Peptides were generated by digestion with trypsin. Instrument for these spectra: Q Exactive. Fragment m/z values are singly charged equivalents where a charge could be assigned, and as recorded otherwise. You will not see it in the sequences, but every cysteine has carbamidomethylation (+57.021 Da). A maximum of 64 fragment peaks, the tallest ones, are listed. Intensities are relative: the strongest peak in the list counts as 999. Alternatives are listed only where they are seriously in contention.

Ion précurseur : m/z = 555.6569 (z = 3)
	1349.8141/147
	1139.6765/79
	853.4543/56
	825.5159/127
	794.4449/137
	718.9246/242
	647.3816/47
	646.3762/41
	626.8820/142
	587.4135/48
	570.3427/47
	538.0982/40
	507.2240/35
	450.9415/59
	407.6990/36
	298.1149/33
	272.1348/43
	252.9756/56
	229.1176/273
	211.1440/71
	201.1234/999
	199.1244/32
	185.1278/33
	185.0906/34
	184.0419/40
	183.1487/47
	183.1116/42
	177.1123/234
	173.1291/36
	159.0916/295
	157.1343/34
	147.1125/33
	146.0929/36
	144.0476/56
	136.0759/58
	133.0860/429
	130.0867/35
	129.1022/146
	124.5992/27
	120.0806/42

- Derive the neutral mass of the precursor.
  1663.949 Da. Working: subtract the proton mass 1.00728 from the m/z, then multiply by 3.

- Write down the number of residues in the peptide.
  The peptide is 15 residues long.

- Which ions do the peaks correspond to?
  147.1125 -> y1+ | 587.4135 -> y5+ | 825.5159 -> y7+ | 1139.6765 -> y10+ | 570.3427 -> y10++ | 626.8820 -> y11++ | 1349.8141 -> y12+ | 718.9246 -> y13++ | 229.1176 -> b2+ | 129.1022 -> y1-H2O+ | 130.0867 -> y1-NH3+ | 201.1234 -> a2+ | 183.1487 -> int. PL-CO | 185.0906 -> int. SP | 211.1440 -> int. PL

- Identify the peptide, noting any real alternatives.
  {"DLSPLNSLTHLLTLK": "99%"}

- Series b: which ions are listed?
  b2.

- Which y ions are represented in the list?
  y1, y5, y7, y10, y11, y12 and y13.

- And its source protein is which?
  Leucine-rich repeat-containing protein 23 (NEMVEDRAFT_v1g237728, A7REV6), residues 91 to 105.

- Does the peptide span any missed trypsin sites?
  Missed sites: 0.